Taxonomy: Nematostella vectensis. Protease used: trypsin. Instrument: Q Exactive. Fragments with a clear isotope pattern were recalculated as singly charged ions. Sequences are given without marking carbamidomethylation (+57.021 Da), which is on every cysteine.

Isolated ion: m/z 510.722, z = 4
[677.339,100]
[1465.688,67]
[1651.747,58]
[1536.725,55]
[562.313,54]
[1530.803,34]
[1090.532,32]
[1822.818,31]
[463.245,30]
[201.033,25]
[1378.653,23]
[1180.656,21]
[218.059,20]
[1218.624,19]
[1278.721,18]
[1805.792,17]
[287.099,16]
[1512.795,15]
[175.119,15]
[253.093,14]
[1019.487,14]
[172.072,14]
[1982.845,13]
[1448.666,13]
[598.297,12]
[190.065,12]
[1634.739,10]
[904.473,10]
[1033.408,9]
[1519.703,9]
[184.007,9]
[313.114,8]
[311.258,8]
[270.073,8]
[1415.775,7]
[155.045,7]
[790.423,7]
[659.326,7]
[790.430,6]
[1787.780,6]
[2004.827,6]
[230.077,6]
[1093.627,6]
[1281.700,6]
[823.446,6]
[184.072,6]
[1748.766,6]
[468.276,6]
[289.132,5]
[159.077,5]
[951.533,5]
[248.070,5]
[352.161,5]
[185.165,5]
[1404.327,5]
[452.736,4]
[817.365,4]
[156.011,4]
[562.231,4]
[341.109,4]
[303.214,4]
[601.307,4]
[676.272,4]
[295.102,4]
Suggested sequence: GCGNDASCKADNIDVCKR [very high, 99%]
Mods: only the fixed ones
Molecular formula: C77H130N28O31S3
Calculated monoisotopic mass: 2038.8619 Da
Matched intensity: 70%
Cleavages seen: 16 of 17
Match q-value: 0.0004
Protein match: Uncharacterized protein (NEMVEDRAFT_v1g212210, A7SH51)
Residues: 54-71
Neutral mass: 2038.859 Da
Fragment matches:
int. AS 159.077
int. GN 172.072
y1 175.119
a2 190.065
b2 218.059
int. ND 230.077
int. SC 248.070
int. GND 287.099
int. CK 289.132
y2 303.214
y7 2+ 452.736
y3 463.245
y4 562.313
y10-NH3 2+ 601.307
y5-H2O 659.326
y5 677.339
y6 790.423
y7 904.473
y8 1019.487
y9 1090.532
y10 1218.624
y11 1378.653
y12-NH3 1448.666
y12 1465.688
y13-NH3 1519.703
y13 1536.725
y14-NH3 1634.739
y14 1651.747
y15-NH3 1748.766
y16-NH3 1805.792
y16 1822.818
y17 1982.845